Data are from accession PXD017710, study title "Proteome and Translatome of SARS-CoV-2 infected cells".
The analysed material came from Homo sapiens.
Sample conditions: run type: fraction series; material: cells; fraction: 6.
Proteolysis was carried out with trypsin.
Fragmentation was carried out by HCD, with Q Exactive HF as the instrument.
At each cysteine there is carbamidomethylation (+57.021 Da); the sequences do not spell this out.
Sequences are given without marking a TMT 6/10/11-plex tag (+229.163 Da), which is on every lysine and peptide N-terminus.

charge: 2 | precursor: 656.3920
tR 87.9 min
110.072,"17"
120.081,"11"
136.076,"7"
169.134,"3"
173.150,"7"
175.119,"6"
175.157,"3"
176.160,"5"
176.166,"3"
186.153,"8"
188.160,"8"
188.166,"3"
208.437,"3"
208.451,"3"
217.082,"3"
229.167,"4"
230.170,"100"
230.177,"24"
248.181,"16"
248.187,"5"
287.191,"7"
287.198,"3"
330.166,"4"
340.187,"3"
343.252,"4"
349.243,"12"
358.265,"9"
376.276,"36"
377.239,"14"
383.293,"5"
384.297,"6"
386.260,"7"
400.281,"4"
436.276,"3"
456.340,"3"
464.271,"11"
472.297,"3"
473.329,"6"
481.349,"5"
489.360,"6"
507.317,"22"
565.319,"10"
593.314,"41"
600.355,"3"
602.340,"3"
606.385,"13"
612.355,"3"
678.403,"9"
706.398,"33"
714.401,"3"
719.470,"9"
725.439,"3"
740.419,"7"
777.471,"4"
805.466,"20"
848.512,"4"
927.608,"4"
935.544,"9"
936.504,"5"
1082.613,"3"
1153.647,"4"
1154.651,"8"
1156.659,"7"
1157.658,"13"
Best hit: FSELVMK
Certainty: 99%
PTMs: only the fixed ones
Molecular formula: C55[13C]8H104N10[15N]2O15S
Intensity explained: 60%
Cleavages seen: 6 of 6
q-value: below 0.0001
Protein match: Cytoskeleton-associated protein 5 (CKAP5, Q14008)
Residues: 1705-1711
Taxon: Homo sapiens
Neutral mass: 1310.769 Da
Fragment ions: 230.170 (cleaved tag) | 593.314 (b3) | 376.276 (y1) | 706.398 (b4) | 507.317 (y2) | 805.466 (b5) | 377.239 (b1) | 606.385 (y3) | 349.243 (a1) | 120.081 (immonium F) | 464.271 (b2) | 565.319 (a3) | 358.265 (y1-H2O) | 678.403 (a4) | 719.470 (y4) | 935.544 (y6) | 936.504 (b6) | 330.166 (internal-SEL) | 848.512 (y5) | 777.471 (a5) | 436.276 (a2)